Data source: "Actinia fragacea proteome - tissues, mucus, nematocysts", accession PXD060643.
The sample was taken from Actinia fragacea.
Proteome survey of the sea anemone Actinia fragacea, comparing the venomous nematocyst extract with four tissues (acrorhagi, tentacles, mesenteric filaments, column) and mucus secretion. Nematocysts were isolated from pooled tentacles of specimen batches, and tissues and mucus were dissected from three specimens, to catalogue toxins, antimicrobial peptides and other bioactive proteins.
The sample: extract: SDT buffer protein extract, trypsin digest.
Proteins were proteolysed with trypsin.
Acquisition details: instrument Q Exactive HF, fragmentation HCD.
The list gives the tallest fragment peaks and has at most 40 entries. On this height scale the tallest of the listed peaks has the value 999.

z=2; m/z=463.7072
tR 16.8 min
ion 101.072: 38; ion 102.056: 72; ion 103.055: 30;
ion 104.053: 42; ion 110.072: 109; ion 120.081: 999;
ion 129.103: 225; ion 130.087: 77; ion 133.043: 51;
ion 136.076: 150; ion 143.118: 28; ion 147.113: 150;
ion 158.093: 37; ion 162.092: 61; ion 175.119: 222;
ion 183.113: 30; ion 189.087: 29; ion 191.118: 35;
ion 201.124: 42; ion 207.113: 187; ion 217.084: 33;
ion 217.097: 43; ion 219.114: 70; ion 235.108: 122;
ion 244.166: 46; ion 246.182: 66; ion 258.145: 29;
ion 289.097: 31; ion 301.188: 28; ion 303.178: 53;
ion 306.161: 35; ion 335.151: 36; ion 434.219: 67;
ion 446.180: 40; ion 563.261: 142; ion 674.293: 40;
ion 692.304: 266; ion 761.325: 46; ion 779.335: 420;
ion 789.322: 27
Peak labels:
| m/z | ion |
|---|---|
| 101.072 | immonium Q |
| 102.056 | immonium E |
| 104.053 | immonium M |
| 120.081 | immonium F |
| 158.093 | y1-NH3 |
| 175.119 | y1 |
| 189.087 | internal SE-CO |
| 207.113 | a2 |
| 217.084 | internal SE |
| 217.097 | b2-H2O |
| 235.108 | b2 |
| 306.161 | y2 |
| 434.219 | y3 |
| 563.261 | y4 |
| 674.293 | y5-H2O |
| 692.304 | y5 |
| 761.325 | y6-H2O |
| 779.335 | y6 |
Proposed peptide: FSEEQMR - 0.99
Mods: none | Molecular formula: C38H59N11O14S | Calculated mass: 925.3964 Da | Mass error: +3.8 ppm | Share of listed intensity explained: 67% | Bonds covered: 6 of 6 | Residues the ladder does not order: none